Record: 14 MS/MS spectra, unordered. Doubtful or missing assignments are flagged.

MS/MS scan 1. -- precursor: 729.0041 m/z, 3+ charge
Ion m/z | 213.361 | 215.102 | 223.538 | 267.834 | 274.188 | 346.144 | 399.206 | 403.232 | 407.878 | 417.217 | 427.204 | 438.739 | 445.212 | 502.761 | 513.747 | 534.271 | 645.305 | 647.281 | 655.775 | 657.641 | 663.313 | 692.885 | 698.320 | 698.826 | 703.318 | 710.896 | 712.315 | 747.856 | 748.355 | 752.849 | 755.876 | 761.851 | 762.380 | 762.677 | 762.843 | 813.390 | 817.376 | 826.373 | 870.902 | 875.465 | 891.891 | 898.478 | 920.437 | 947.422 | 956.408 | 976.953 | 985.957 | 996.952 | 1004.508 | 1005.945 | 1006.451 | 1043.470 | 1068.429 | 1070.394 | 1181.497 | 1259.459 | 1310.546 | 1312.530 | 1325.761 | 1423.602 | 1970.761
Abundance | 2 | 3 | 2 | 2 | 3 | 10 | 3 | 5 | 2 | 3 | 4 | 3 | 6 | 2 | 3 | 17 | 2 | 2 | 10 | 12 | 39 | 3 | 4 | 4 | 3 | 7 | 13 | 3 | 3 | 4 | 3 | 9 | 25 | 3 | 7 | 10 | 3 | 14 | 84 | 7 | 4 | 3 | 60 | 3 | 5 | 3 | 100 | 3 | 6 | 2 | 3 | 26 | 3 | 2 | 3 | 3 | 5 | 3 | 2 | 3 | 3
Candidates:
* VDMVDDEELLELVEMEVR, carrying a sodium ion in place of a proton (+21.982 Da) at an undetermined site	90%
Protein match: Elongation factor Tu (tuf, P64028)
Assigned peaks: 985.957 (y16++) | 870.902 (y14++) | 920.437 (y15++) | 663.313 (y5) | 1043.470 (y17++) | 762.380 (y6) | 534.271 (y4) | 657.641 (y16+++) | 346.144 (b3) | 813.390 (y13++) | 875.465 (y7) | 1004.508 (y8) | 445.212 (b4) | 1310.546 (b11) | 403.232 (y3) | 427.204 (b4-H2O) | 755.876 (y12++) | 1181.497 (b10) | 417.217 (a4) | 976.953 (y16-H2O++) | 215.102 (b2) | 274.188 (y2) | 502.761 (y8++) | 645.305 (y5-H2O)

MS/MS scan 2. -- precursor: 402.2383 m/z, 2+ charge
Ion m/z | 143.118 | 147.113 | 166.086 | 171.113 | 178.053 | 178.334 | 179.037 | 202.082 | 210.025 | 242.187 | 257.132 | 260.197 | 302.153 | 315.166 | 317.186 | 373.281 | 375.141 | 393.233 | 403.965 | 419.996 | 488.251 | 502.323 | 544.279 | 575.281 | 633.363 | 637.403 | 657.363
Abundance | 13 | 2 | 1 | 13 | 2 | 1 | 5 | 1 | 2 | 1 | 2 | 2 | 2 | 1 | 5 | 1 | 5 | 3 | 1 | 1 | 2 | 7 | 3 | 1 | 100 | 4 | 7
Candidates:
* GIMEILK	98%
Formula: C36H66N8O10S
Protein match: Bifunctional protein FolD (folD, Q99V34)
Stretches of unproven order: G1-I2
Assigned peaks: 633.363 (y5) | 171.113 (b2) | 143.118 (a2) | 657.363 (b6) | 502.323 (y4) | 317.186 (y5++) | 393.233 (parent-H2O++) | 544.279 (b5) | 302.153 (b3) | 260.197 (y2) | 147.113 (y1) | 373.281 (y3) | 242.187 (y2-H2O)

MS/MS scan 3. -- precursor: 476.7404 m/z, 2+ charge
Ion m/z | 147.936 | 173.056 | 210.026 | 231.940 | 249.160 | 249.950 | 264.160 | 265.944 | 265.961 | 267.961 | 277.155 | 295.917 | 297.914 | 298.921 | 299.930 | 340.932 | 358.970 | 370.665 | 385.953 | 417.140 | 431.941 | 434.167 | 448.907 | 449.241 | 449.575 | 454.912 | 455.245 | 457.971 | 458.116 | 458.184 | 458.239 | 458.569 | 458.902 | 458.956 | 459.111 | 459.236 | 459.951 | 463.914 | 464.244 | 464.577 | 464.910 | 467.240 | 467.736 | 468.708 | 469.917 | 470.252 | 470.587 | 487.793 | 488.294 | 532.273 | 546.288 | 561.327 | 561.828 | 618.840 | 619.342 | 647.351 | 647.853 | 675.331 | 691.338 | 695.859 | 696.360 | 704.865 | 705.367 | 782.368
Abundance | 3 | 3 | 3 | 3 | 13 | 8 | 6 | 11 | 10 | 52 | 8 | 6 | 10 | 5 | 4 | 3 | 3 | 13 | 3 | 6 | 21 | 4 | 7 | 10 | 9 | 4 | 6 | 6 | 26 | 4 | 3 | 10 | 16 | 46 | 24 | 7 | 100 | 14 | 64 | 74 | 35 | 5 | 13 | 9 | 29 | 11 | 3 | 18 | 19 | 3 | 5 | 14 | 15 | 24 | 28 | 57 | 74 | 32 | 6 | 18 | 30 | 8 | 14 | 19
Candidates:
* AVSYLEDR	25%
* something else	75%
Assigned peaks: 782.368 (y6) | 467.736 (parent-H2O++) | 532.273 (y4)

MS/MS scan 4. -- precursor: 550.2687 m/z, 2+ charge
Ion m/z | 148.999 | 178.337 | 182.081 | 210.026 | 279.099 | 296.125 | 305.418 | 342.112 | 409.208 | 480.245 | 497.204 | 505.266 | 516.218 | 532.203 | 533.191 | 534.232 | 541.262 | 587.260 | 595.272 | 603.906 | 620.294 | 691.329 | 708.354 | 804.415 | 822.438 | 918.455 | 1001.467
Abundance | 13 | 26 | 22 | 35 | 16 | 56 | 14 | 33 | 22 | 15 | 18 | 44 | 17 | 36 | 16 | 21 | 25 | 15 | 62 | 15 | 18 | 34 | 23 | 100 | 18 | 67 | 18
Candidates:
* DYLIDAINY	99%
Formula: C51H74N10O17
Protein match: Aerobic glycerol-3-phosphate dehydrogenase (glpD, Q99UH2)
Stretches of unproven order: D1-Y2
Assigned peaks: 804.415 (b7) | 918.455 (b8) | 595.272 (y5) | 296.125 (y2) | 505.266 (b4) | 691.329 (b6) | 541.262 (parent-H2O++) | 708.354 (y6) | 182.081 (y1) | 409.208 (y3) | 620.294 (b5) | 279.099 (b2) | 480.245 (y4)

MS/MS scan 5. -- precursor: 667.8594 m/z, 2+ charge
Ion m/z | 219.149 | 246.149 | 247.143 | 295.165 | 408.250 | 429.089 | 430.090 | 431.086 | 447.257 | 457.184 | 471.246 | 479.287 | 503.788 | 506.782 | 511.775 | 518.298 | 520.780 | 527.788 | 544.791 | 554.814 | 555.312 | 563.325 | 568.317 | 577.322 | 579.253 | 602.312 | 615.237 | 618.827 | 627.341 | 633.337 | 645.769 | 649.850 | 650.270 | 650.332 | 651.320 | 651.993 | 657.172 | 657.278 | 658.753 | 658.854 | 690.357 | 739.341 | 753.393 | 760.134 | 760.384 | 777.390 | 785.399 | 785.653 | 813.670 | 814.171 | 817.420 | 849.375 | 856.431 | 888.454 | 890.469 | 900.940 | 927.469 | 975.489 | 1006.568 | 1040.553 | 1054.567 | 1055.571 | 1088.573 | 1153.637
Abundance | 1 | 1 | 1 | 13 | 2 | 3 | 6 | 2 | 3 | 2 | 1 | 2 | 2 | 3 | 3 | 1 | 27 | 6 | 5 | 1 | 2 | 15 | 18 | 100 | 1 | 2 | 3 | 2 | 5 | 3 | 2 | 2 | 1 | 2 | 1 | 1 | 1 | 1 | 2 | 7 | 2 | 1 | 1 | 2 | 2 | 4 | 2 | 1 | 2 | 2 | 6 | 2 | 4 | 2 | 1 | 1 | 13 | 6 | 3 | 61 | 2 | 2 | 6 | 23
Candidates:
* FVLSAGHGSALLY	99%
Formula: C63H95N15O17
Protein match: Transketolase (tkt, P66962)
Stretches of unproven order: F1-V2, G6-S9
Assigned peaks: 577.322 (b12++) | 1040.553 (b11) | 520.780 (b11++) | 1153.637 (b12) | 568.317 (b12-H2O++) | 295.165 (y2) | 927.469 (b10) | 658.854 (parent-H2O++) | 1088.573 (y11) | 817.420 (y8) | 975.489 (y10) | 544.791 (y11++) | 856.431 (b9) | 511.775 (b11-H2O++) | 447.257 (b4) | 408.250 (y3) | 888.454 (y9) | 479.287 (y4) | 518.298 (b5) | 219.149 (a2) | 247.143 (b2)

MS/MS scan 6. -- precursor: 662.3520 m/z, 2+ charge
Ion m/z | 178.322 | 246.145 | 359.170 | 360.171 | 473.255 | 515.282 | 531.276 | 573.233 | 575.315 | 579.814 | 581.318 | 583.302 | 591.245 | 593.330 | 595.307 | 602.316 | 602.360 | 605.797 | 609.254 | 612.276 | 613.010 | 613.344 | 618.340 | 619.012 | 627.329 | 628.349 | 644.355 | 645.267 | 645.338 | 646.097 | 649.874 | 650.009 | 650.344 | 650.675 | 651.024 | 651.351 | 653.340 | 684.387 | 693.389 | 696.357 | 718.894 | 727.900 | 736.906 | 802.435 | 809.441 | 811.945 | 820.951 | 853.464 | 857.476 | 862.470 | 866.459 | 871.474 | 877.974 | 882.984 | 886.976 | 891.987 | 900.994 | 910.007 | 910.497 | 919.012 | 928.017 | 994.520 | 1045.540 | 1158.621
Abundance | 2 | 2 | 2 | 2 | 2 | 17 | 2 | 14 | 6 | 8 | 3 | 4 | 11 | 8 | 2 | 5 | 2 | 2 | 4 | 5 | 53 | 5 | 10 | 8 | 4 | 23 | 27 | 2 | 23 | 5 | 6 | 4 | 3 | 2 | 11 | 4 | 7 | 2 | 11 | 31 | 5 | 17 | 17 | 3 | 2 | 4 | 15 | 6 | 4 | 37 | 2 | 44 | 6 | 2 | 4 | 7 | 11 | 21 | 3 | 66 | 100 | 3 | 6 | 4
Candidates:
* VMVQGITGSTALF	90%
Formula: C59H98N14O18S
Protein match: Succinate--CoA ligase [ADP-forming] subunit alpha (sucD, P66866)
Stretches of unproven order: V1-V3, G8-A11
Assigned peaks: 696.357 (y7) | 628.349 (b6) | 1045.540 (b11) | 1158.621 (b12) | 994.520 (y10) | 866.459 (y9) | 595.307 (y6) | 809.441 (y8)

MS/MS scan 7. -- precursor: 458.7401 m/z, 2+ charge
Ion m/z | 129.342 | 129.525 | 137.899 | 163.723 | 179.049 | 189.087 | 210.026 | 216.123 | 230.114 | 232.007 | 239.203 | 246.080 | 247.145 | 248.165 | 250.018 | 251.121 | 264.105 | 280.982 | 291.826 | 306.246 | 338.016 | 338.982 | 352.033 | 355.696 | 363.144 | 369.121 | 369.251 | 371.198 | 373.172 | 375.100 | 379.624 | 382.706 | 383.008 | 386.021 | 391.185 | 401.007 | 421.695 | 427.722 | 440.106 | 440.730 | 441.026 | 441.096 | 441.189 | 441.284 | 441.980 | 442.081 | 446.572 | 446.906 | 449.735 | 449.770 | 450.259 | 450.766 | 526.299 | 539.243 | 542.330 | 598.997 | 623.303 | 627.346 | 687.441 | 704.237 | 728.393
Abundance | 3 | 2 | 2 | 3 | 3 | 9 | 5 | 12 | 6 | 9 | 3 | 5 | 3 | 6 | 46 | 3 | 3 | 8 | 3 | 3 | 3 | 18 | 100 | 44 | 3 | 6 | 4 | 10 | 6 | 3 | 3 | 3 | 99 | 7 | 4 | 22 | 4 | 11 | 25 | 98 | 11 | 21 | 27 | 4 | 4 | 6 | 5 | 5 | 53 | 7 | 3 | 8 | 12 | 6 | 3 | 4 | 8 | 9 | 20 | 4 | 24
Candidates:
* TSTTGLLSH	25%
* something else	75%
Assigned peaks: 449.735 (parent-H2O++) | 355.696 (y7-H2O++) | 728.393 (y7) | 526.299 (y5) | 627.346 (y6) | 189.087 (b2) | 373.172 (b4-H2O) | 391.185 (b4)

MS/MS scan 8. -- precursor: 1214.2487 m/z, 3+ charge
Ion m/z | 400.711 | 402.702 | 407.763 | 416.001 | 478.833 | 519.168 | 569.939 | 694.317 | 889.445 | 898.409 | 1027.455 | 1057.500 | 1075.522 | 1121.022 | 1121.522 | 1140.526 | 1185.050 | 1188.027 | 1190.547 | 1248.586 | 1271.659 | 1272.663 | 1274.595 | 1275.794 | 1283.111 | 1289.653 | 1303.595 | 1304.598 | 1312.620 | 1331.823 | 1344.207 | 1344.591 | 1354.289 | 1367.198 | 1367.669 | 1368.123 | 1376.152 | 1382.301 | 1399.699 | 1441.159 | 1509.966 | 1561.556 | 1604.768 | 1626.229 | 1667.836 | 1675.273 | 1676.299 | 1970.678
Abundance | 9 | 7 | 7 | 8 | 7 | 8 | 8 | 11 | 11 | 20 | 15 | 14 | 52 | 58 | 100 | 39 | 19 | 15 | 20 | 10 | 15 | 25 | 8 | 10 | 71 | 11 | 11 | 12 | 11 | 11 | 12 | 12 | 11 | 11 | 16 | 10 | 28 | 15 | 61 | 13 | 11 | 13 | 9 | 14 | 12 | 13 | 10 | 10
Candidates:
* LEGFNSLQWPVQPDGTDEPILYLEGFNFDNGK isolated at M+1	90%
Formula: C167H239N39O53
Protein match: Putative formate dehydrogenase SAV2309 (SAV2309, Q931G2)
Stretches of unproven order: L1-Q8, P10-V11, P13-L21, G25-F26, N27-K32
Assigned peaks: 1121.522 (y20++ isotope) | 1283.111 (y23++) | 1399.699 (b12) | 1121.022 (y20++) | 1075.522 (b9) | 1140.526 (y10) | 1376.152 (y24++) | 898.409 (y8) | 1185.050 (y21++) | 1027.455 (y9) | 1057.500 (b9-H2O) | 1304.598 (y11 isotope) | 1303.595 (y11) | 889.445 (b8) | 694.317 (y6) | 1274.595 (y23-NH3++)

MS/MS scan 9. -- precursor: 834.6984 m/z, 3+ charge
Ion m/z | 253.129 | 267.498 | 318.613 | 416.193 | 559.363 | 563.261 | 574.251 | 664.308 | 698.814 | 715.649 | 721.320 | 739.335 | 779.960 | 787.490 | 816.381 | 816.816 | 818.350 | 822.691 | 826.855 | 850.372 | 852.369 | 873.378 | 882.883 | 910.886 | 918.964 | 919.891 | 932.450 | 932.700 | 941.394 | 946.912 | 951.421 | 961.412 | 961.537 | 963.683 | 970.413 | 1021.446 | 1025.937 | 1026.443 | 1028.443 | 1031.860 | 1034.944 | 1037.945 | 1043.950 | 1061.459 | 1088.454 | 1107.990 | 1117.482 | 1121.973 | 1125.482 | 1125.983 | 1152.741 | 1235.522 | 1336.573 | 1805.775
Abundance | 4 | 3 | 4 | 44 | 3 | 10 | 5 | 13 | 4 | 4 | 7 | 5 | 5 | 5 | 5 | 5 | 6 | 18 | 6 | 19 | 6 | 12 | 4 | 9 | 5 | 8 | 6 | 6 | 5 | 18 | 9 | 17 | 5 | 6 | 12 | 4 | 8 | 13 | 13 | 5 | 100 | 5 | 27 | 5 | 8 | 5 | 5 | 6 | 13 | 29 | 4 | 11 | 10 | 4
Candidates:
* ELGEYFSDFFTSQTGETFYPH	99%
Formula: C117H152N24O38
Protein match: UPF0637 protein SAV1106 (SAV1106, Q931T8)
Stretches of unproven order: E1-F6, S7-D8, S12-Q13, G15-E16, P20-H21
Assigned peaks: 416.193 (y3) | 850.372 (y7) | 946.912 (y16-H2O++) | 1028.443 (y17-H2O++) | 664.308 (y5) | 873.378 (y15-H2O++) | 1235.522 (b10) | 563.261 (y4) | 1336.573 (b11) | 951.421 (y8) | 1088.454 (b9) | 721.320 (b6-H2O) | 1121.973 (y19-NH3++) | 574.251 (b5-H2O) | 1061.459 (y9-H2O) | 739.335 (b6) | 941.394 (b8) | 698.814 (y12-H2O++) | 253.129 (y2)

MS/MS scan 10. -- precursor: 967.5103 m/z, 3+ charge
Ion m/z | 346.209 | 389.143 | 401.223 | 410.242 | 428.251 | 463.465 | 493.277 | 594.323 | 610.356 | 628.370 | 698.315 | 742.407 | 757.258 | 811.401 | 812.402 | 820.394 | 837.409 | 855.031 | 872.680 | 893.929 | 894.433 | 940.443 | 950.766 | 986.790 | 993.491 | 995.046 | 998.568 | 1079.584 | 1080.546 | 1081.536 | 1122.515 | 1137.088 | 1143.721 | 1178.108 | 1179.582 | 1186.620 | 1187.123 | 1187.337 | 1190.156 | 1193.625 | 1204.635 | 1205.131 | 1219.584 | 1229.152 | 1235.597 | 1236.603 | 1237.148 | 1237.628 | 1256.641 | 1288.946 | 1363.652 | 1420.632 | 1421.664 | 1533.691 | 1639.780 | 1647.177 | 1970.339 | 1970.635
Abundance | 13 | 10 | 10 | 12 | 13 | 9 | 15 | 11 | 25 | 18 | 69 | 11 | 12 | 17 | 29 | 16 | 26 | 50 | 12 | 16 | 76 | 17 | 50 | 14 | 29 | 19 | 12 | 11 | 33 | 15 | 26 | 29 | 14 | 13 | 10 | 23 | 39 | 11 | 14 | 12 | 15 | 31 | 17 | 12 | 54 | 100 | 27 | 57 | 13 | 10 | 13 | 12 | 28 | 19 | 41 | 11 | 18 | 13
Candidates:
* SINITVNPDILVIDEALSVGDQTFAQK	99%
Formula: C128H210N32O44
Stretches of unproven order: S1-I4, P8-V12, I13-A16, D21-Q22, A25-K27
Assigned peaks: 894.433 (y8) | 1187.123 (y22++ isotope) | 1080.546 (y10) | 993.491 (y9) | 1137.088 (y21++) | 1237.148 (y23++) | 837.409 (y7) | 610.356 (b6-H2O) | 1186.620 (y22++) | 628.370 (b6) | 811.401 (y15++) | 820.394 (y7-NH3) | 493.277 (y4) | 346.209 (y3) | 428.251 (b4) | 1178.108 (y22-NH3++) | 1193.625 (y11) | 410.242 (b4-H2O) | 742.407 (b7) | 594.323 (y5)

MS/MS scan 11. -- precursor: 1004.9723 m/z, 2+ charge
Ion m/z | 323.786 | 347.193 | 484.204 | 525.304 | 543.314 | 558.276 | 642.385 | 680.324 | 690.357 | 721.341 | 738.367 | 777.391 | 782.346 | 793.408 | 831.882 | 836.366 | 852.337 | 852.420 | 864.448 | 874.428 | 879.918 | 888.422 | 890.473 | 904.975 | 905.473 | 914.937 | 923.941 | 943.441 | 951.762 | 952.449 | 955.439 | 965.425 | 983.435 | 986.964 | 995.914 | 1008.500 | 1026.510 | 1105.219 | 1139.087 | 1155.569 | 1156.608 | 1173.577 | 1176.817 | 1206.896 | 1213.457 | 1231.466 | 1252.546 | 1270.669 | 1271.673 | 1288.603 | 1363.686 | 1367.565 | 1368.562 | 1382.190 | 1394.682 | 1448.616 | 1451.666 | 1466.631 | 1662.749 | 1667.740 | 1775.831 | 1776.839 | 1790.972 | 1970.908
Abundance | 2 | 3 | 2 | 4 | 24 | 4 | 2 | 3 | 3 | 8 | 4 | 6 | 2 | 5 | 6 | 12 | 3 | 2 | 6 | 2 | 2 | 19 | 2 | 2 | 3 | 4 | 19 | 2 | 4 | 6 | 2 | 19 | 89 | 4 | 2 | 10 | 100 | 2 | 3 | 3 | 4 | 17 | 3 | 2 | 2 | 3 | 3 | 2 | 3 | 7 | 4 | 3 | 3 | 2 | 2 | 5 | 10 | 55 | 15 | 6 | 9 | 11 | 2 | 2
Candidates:
* DLLSEYDFPGDDVPVIAGS	99%
Formula: C90H133N19O33
Protein match: Elongation factor Tu (tuf, P64028)
Stretches of unproven order: D1-L3, S4-E5, P9-D11, P14-V15, A17-S19
Assigned peaks: 1026.510 (y11) | 983.435 (b8) | 1466.631 (b13) | 543.314 (y6) | 965.425 (b8-H2O) | 1173.577 (y12) | 1662.749 (b15) | 836.366 (b7) | 1776.839 (b16 isotope) | 1451.666 (y14) | 1008.500 (y11-H2O) | 1775.831 (b16) | 721.341 (b6) | 1288.603 (y13) | 1667.740 (y16) | 1448.616 (b13-H2O) | 558.276 (b5) | 525.304 (y6-H2O) | 1155.569 (y12-H2O) | 1368.562 (b12 isotope) | 1367.565 (b12) | 347.193 (y4) | 1252.546 (b11) | 484.204 (int PGDDV) | 955.439 (a8) | 642.385 (y7)

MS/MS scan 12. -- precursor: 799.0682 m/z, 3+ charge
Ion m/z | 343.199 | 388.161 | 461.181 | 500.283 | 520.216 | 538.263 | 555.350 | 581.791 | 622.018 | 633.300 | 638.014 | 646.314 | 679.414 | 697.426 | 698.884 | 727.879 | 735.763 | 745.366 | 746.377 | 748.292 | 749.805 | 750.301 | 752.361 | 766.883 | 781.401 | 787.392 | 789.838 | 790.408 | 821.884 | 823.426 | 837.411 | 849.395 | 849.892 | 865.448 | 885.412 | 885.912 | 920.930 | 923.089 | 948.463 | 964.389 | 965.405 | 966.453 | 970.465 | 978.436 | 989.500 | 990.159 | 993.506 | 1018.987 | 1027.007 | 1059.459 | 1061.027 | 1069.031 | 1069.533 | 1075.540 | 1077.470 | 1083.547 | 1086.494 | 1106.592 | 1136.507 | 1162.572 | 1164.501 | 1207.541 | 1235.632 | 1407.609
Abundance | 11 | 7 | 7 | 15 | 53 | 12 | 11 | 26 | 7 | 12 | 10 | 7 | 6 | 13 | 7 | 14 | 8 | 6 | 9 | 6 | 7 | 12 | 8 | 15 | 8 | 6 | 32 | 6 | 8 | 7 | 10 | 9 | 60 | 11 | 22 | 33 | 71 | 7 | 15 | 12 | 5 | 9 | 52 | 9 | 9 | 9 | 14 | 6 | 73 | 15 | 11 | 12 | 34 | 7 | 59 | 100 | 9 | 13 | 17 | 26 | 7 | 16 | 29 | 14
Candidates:
* TQILVAAGADLFGEEINMPQQK with a sodium ion in place of a proton (+21.982 Da); the site is not settled	40%
* something else	60%
Assigned peaks: 1083.547 (y20++) | 1027.007 (y19++) | 920.930 (y17++) | 849.892 (y15++) | 970.465 (y18++) | 885.912 (y16++ isotope) | 885.412 (y16++) | 500.283 (y4) | 697.426 (b7) | 343.199 (b3) | 555.350 (b5) | 679.414 (b7-H2O) | 745.366 (y6)

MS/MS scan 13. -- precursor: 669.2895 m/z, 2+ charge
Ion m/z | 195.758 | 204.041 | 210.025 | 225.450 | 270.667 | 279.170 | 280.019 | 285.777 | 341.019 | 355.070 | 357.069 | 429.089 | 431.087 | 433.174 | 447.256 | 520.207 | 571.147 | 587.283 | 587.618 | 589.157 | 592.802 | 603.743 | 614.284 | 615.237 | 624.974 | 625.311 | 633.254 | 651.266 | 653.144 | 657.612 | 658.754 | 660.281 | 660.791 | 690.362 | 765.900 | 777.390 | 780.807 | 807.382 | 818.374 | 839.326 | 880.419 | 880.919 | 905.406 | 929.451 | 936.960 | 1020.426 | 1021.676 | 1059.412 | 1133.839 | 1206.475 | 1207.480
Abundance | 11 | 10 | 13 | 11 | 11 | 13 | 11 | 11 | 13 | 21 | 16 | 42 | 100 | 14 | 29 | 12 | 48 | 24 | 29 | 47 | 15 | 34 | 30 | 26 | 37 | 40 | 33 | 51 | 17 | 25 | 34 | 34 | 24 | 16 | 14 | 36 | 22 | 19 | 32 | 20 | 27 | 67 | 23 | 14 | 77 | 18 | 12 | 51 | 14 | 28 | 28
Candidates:
* SVMDSGFDGYFL	99%
Formula: C61H84N12O20S
Protein match: L-lactate dehydrogenase 2 (ldh2, P65258)
Stretches of unproven order: S1-M3, G6-F7, G9-Y10
Assigned peaks: 1059.412 (b10) | 660.281 (parent-H2O++) | 818.374 (y7) | 614.284 (y5) | 1207.480 (b11 isotope) | 1206.475 (b11) | 905.406 (y8) | 839.326 (b8) | 1020.426 (y9) | 433.174 (b4) | 279.170 (y2) | 520.207 (b5)

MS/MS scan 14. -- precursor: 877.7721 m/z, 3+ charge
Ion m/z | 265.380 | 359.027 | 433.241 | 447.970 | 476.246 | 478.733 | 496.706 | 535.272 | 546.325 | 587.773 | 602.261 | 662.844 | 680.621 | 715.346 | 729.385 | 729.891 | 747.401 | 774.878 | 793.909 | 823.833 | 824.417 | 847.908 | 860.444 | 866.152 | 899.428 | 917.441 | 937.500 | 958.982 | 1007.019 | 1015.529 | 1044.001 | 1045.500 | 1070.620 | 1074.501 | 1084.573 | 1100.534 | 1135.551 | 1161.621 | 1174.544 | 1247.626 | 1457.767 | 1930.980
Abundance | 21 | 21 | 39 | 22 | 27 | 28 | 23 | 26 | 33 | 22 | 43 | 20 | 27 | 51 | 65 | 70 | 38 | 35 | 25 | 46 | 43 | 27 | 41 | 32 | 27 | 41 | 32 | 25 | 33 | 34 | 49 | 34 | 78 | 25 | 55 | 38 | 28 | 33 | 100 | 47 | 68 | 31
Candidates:
* C[Carbamidomethyl]VNDILTTGAEPLYFLDYIATNK	99%
Formula: C119H183N27O38S
Protein match: Phosphoribosylformylglycinamidine cyclo-ligase (purM, P67721)
Stretches of unproven order: C1-I5, G9-A10, P12-L13, D17-Y18, A20-K23
Assigned peaks: 1174.544 (b11) | 729.891 (y12++ isotope) | 1457.767 (y12) | 729.385 (y12++) | 1084.573 (y9) | 715.346 (b6) | 1247.626 (y10) | 824.417 (y7) | 602.261 (b5) | 917.441 (b8) | 433.241 (y4) | 1015.529 (y18++) | 1045.500 (b10) | 546.325 (y5) | 1007.019 (y18-NH3++) | 937.500 (y8) | 899.428 (b8-H2O) | 958.982 (y17++) | 793.909 (y13++)

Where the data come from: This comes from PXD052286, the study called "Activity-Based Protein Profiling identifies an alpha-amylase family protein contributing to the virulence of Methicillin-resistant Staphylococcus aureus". Derived from Staphylococcus aureus. The sample: strain: USA300 JE2; material: cells; medium: tryptic soy agar with 100 mM MgCl2; time: 24 h growth; extract: streptavidin enrichment of probe-labelled proteins. The digest was prepared with trypsin. Instrument and fragmentation method: LTQ Orbitrap, CID.